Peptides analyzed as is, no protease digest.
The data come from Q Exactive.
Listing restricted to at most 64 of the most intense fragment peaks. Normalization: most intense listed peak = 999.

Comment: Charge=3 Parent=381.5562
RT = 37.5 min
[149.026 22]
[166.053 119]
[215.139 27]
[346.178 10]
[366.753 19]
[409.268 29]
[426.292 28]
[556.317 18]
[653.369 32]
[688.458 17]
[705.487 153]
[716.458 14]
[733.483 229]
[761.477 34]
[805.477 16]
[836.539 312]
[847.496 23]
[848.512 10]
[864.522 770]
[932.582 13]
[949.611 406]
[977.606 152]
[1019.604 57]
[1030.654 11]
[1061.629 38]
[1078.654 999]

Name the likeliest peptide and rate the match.
RLRPPIMIM(ox)
Conf.: 0.99

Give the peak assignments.
166.05 y1 | 215.14 y2-64 | 346.18 y3-64 | 409.27 b3-17 | 426.29 b3 | 556.32 y5-64 | 653.37 y6-64 | 705.49 a6 | 716.46 b6-17 | 733.48 b6 | 847.50 b7-17 | 864.52 b7 | 949.61 a8 | 977.61 b8

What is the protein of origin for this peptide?
Lanosterol 14-alpha demethylase (CYP51A1, Q16850), residues 378 to 386.